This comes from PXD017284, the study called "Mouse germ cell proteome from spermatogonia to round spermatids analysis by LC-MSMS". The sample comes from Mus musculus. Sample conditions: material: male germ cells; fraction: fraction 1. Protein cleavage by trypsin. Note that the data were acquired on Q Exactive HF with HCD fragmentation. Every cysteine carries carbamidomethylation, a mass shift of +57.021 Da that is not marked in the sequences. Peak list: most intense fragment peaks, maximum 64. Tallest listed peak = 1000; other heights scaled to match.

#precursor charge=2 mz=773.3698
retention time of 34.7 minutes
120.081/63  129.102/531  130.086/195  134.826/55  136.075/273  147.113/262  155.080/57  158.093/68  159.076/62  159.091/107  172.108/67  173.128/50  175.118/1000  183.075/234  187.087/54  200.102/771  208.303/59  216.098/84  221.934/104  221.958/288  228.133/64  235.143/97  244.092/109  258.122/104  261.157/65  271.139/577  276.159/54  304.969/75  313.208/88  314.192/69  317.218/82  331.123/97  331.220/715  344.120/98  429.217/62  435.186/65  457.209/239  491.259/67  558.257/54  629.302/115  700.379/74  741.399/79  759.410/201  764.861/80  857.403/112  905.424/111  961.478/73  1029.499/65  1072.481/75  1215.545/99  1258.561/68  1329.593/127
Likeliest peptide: AQAWSQDIAEDRR, probable
Modifications: none; Error: -5.3 ppm; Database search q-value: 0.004; Observed mass: 1544.725 Da
Peaks accounted for: 175.118 -> y1; 331.220 -> y2; 759.410 -> y6; 200.102 -> b2; 271.139 -> b3; 158.093 -> y1-NH3; 313.208 -> y2-H2O; 314.192 -> y2-NH3; 429.217 -> y3-NH3; 558.257 -> y4-NH3; 629.302 -> y5-NH3; 741.399 -> y6-H2O; 857.403 -> y7-NH3; 1258.561 -> y10-NH3; 183.075 -> b2-NH3; 172.108 -> a2; 764.861 -> precursor-NH3++; 216.098 -> SQ internal; 244.092 -> QD internal; 258.122 -> AW internal; 331.123 -> SQD internal; 159.091 -> imm(W)